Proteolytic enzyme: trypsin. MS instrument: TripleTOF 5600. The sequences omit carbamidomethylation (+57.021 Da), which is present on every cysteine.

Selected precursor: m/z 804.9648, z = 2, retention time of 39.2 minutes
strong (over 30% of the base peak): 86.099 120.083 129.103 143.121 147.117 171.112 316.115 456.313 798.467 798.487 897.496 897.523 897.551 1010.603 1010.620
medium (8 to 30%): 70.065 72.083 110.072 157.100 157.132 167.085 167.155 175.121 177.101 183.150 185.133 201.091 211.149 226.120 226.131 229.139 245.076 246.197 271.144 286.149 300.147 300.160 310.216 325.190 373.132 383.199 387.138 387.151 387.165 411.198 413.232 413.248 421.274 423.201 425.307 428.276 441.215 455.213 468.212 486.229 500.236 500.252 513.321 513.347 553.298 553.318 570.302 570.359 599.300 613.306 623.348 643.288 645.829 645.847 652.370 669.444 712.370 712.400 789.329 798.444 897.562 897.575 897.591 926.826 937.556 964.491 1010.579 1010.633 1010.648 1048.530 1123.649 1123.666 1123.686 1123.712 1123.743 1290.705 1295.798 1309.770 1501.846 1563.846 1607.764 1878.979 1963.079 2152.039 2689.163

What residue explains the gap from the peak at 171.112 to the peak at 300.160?
That is a gap of 129.048, so it matches glutamate (E) (residue mass 129.043).

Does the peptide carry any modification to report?
None to report.

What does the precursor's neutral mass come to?
First m/z − 1.00728, then × 2: 1607.915 Da.

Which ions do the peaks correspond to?
- 70.065: imm. P
- 72.083: imm. V
- 86.099: imm. L/I
- 129.103: y1-H2O
- 171.112: b2
- 300.160: b3
- 316.115: int(AED)
- 387.151: int(AEDA)
- 456.313: y4
- 468.212: b5-H2O
- 486.229: b5
- 570.359: y5
- 599.300: b6
- 712.400: b7
- 798.467: y7
- 897.551: y8
- 1010.620: y9
- 1123.712: y10
- 1309.770: y12

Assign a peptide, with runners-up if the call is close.
VAEDALLVEVNPLVK
Confidence: 99%
Other possibilities: none in contention

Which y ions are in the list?
y4, y5, y7, y8, y9, y10 and y12.

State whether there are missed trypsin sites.
There are none.

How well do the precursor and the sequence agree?
Error +1.0 ppm vs. calculated m/z 804.9640.

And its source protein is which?
Succinate--CoA ligase [ADP-forming] subunit beta (sucC, A0ABN8UUY0), residues 182 to 196.